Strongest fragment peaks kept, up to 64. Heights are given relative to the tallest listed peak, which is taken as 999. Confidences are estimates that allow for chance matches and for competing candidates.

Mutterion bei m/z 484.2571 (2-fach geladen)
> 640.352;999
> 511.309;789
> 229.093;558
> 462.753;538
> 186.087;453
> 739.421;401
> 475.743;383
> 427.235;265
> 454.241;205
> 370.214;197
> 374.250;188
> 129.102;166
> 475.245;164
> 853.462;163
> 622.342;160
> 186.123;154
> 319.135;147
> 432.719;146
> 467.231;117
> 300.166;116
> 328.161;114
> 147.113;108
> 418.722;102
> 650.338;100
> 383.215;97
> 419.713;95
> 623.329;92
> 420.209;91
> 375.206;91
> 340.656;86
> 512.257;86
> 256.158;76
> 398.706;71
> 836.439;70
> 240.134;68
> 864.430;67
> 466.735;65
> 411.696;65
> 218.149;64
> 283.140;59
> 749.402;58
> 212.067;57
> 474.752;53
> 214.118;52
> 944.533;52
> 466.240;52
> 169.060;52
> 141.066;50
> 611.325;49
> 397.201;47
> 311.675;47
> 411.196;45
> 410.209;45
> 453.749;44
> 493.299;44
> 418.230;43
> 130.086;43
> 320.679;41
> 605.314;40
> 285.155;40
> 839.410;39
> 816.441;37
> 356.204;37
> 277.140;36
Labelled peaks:
147.113: y1
218.149: y2
374.250: y3
511.309: y4
256.158: y4^2
640.352: y5
320.679: y5^2
739.421: y6
370.214: y6^2
853.462: y7
427.235: y7^2
229.093: b2
328.161: b3
129.102: y1-H2O
130.086: y1-NH3
493.299: y4-H2O
622.342: y5-H2O
623.329: y5-NH3
311.675: y5-H2O^2
836.439: y7-NH3
418.230: y7-H2O^2
418.722: y7-NH3^2
212.067: b2-NH3
300.166: a3
475.743: precursor-NH3^2
186.123: int NV-CO
214.118: int NV
Possible identities:
- [Carbamyl]-ANVEHRAK	80%
Observed mass: 966.500 Da

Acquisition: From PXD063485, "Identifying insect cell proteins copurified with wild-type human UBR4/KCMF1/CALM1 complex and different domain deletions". Sample: Trichoplusia ni. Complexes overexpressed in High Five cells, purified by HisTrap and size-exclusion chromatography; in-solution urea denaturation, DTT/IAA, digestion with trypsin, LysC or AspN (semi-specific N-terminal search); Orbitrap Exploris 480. Conditions of this sample: strain: High Five cells; material: purified recombinant human UBR4/KCMF1/CALM1 complex with copurified insect proteins; extract: HisTrap affinity and size-exclusion purification. Proteins were proteolysed with trypsin. Recorded with HCD fragmentation (instrument: Orbitrap Exploris 480).